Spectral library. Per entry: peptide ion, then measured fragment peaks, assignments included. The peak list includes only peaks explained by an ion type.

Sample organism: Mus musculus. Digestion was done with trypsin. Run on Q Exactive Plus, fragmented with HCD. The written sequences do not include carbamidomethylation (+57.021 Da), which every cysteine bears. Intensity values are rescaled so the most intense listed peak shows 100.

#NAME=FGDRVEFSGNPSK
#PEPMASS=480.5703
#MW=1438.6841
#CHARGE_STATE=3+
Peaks
• 102.055|7.0 [E immonium]
• 120.081|100.0 [F immonium]
• 129.102|30.9 [y1-H2O]
• 130.086|23.9 [y1-NH3]
• 147.112|21.6 [y1]
• 157.097|7.2 [y3-H2O^2]
• 177.102|3.6 [a2]
• 205.097|2.9 [b2]
• 234.145|6.9 [y2]
• 331.197|17.8 [y3]
• 502.260|4.8 [y5]
• 589.291|8.9 [y6]
• 646.812|17.6 [y12^2]
• 676.340|5.4 [a6]
• 704.333|10.9 [b6]
How sure: 99%

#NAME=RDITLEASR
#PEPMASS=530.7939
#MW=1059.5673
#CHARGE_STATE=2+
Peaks
• 74.061|13.8 [T immonium]
• 84.045|13.0 [E-H2O immonium]
• 86.097|100.0 [L/I immonium]
• 102.055|14.1 [E immonium]
• 112.087|17.0 [R-NH3 immonium]
• 157.108|10.6 [y1-H2O]
• 158.092|18.8 [y1-NH3]
• 175.119|75.0 [y1]
• 245.123|11.0 [y2-NH3]
• 272.135|9.0 [b2]
• 333.188|19.1 [y3]
• 521.778|40.1 [prec-H2O^2]
• 522.276|85.4 [prec-NH3^2]
• 599.348|6.4 [b5]
• 676.364|9.8 [y6]
• 728.391|23.8 [b6]
• 789.442|13.7 [y7]
• 799.426|9.6 [b7]
• 886.467|10.5 [b8]
• 887.449|5.9 [y8-NH3]
• 904.471|14.0 [y8]
How sure: 90%

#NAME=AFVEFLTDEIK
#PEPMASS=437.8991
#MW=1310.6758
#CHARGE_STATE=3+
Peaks
• 102.055|6.5 [E immonium]
• 120.081|100.0 [F immonium]
• 129.102|12.7 [y1-H2O]
• 130.086|8.5 [y1-NH3]
• 147.113|16.1 [y1]
• 187.144|1.1 [int. LT-CO]
• 189.087|2.7 [int. TD-CO]
• 191.118|31.1 [a2]
• 197.128|2.9 [int. LT-H2O]
• 199.071|2.0 [int. TD-H2O]
• 201.123|20.0 [int. VE-CO]
• 215.139|3.9 [int. LT]
• 217.082|18.2 [int. TD]
• 219.113|28.7 [b2]
• 219.148|10.2 [int. FV-CO]
• 229.118|18.1 [int. VE]
• 242.186|1.9 [y2-H2O]
• 245.077|8.0 [int. DE]
• 247.144|4.5 [int. FV]
• 249.123|3.3 [int. EF-CO]
• 259.107|2.2 [int. EF-H2O]
• 260.197|19.9 [y2]
• 277.118|2.8 [int. EF]
• 303.163|1.0 [y5^2]
• 318.181|12.1 [b3]
• 328.114|3.0 [int. TDE-H2O]
• 346.124|25.6 [int. TDE]
• 358.162|1.0 [int. DEI]
• 371.228|11.4 [y3-H2O]
• 376.186|9.9 [int. FVE]
• 389.239|6.7 [y3]
• 419.229|4.3 [a4]
• 447.223|9.2 [b4]
• 459.208|4.5 [int. LTDE]
• 504.266|17.1 [y4]
• 566.296|2.9 [a5]
• 587.300|2.9 [y5-H2O]
• 594.292|1.9 [b5]
• 605.313|35.5 [y5]
• 700.392|4.0 [y6-H2O]
• 718.398|5.1 [y6]
• 847.455|6.0 [y7-H2O]
• 865.460|2.5 [y7]
• 976.494|2.8 [y8-H2O]
• 994.499|1.1 [y8]
How sure: 99%

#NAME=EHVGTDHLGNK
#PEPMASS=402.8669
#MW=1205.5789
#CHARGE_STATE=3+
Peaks
• 84.045|12.3 [E-H2O immonium]
• 84.081|69.4 [K-NH3 immonium]
• 86.097|51.7 [L/I immonium]
• 87.056|6.8 [N immonium]
• 88.040|7.5 [D immonium]
• 102.055|11.1 [a1]
• 110.071|100.0 [H immonium]
• 129.102|60.6 [y1-H2O]
• 130.086|25.1 [y1-NH3]
• 131.081|7.8 [y2^2]
• 147.112|25.6 [y1]
• 157.097|6.7 [int. VG]
• 159.076|5.4 [int. GT]
• 209.139|6.0 [int. HV-CO]
• 217.081|2.4 [int. TD]
• 237.134|6.8 [int. HV]
• 239.113|5.7 [a2]
• 244.128|2.5 [y2-NH3]
• 249.098|97.2 [b2-H2O]
• 251.150|6.6 [int. HL]
• 253.092|2.3 [int. DH]
• 261.155|8.5 [y2]
• 267.108|43.2 [b2]
• 284.663|10.9 [y5^2]
• 301.150|4.8 [y3-NH3]
• 318.177|30.1 [y3]
• 342.175|4.1 [y6^2]
• 348.167|16.4 [b3-H2O]
• 359.851|10.1 [y10^3]
• 366.177|14.2 [b3]
• 373.172|5.8 [int. VGTD]
• 379.664|11.0 [b7-H2O^2]
• 392.700|6.6 [y7^2]
• 396.862|6.2 [prec-H2O^3]
• 405.186|5.1 [b4-H2O]
• 411.160|9.7 [int. GTDH]
• 412.205|9.3 [y8-H2O^2]
• 421.211|24.9 [y8^2]
• 431.260|23.8 [y4]
• 461.739|2.6 [y9-H2O^2]
• 470.745|10.0 [y9^2]
• 496.248|5.1 [a5]
• 506.235|5.2 [b5-H2O]
• 524.248|8.9 [b5]
• 568.320|7.2 [y5]
• 621.261|14.8 [b6-H2O]
• 639.277|8.4 [b6]
• 683.340|4.0 [y6]
• 758.317|6.1 [b7-H2O]
• 823.401|2.5 [y8-H2O]
• 841.415|12.0 [y8]
How sure: 99%